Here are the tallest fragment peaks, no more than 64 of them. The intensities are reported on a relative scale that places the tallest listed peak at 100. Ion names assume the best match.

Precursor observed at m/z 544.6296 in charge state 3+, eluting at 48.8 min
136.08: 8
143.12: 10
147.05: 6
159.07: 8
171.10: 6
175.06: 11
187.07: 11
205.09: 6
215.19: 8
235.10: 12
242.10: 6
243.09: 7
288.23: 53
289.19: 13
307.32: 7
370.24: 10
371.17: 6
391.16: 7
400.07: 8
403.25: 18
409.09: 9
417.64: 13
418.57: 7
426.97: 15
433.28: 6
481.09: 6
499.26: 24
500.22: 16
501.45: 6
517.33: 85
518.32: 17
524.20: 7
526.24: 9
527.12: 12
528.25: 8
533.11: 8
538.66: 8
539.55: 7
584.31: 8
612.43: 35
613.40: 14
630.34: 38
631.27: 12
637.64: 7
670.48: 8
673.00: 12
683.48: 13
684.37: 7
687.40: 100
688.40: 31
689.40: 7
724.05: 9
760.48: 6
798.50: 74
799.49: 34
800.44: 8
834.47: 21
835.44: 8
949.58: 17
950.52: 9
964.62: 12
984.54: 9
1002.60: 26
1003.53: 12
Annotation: {"y1 +R": 175.06, "y2 +L": 288.23, "y3 +D": 403.25, "y4 +N": 517.33, "y5 +L": 630.34, "y6 +G": 687.40, "y7 +F": 834.47, "y7^2+": 417.64, "y8 +D": 949.58, "b3 +KQI": 370.24, "b5 +EI": 612.43, "b6 +A": 683.48, "b7 +D": 798.50, "b9 +FG": 1002.60, "b12^2+ +LND": 673.00, "y6-NH3": 670.48, "b9-H2O": 984.54, "b4 or y4-H2O": 499.26, "p-H2O^3+": 538.66, "y4 isotope": 518.32, "y5 isotope": 631.27, "b6 isotope": 684.37, "b7 isotope": 799.49, "y7 isotope": 835.44, "y8 isotope": 950.52, "b9 isotope": 1003.53}
Leading candidate: KQIEIADFGLNDLR
Reliability: high
Theoretical neutral mass: 1630.8679 Da
Precursor error: -0.6 ppm
Matched intensity: 66%
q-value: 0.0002
Protein match: D-lyxose ketol-isomerase (Ccel_0320, B8I5P0)
Position in protein: 31-44
Measured neutral mass: 1630.867 Da

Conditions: Digestion was done with trypsin. Mass spectrometer LTQ Orbitrap Elite, fragmentation HCD. Fragment m/z values are accurate only to about 0.5.